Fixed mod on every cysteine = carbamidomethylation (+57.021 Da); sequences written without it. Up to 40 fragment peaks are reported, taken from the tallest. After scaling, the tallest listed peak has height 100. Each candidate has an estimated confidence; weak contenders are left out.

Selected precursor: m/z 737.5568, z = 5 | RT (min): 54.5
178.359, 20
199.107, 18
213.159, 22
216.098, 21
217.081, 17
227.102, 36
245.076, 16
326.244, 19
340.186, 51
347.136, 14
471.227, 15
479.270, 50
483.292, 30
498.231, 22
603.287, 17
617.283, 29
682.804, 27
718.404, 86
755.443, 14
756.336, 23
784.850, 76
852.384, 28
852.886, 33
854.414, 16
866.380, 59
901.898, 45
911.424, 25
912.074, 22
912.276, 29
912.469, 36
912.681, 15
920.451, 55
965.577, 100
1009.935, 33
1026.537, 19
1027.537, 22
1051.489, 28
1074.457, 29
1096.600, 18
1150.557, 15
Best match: RPEDIGAGDQGHMFGYATDETPELMPLSHVLATK
Confidence in the match: highly likely, 90%
Mods: none
Formula: C160H247N43O53S2
Calculated mass: 3682.7396 Da
Mass error: +2.2 ppm
Intensity explained: 66%
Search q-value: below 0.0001
Matched peaks:
178.359, 20 unknown
199.107, 18 TP internal
213.159, 22 VL internal
216.098, 21 unknown
217.081, 17 TD internal
227.102, 36 PE internal
245.076, 16 ED internal
326.244, 19 unknown
340.186, 51 PEL internal
347.136, 14 unknown
471.227, 15 PELM internal
479.270, 50 y13 3+
483.292, 30 y9 2+
498.231, 22 b4
603.287, 17 unknown
617.283, 29 b12 2+
682.804, 27 b13 2+
718.404, 86 y13 2+
755.443, 14 y7
756.336, 23 b14 2+
784.850, 76 b15 2+
852.384, 28 unknown
852.886, 33 unknown
854.414, 16 unknown
866.380, 59 b16 2+
901.898, 45 b17 2+
911.424, 25 b9
912.074, 22 unknown
912.276, 29 unknown
912.469, 36 unknown
912.681, 15 unknown
920.451, 55 unknown
965.577, 100 y9
1009.935, 33 b19 2+
1026.537, 19 unknown
1027.537, 22 unknown
1051.489, 28 unknown
1074.457, 29 b20 2+
1096.600, 18 unknown
1150.557, 15 unknown

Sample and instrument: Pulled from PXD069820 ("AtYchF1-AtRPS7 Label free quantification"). The sample material stems from Arabidopsis thaliana. Sample details: material: whole seedlings; time: 11 days old. Digestion of the proteins employed trypsin. Fragmentation: HCD; instrument: Orbitrap Fusion Lumos.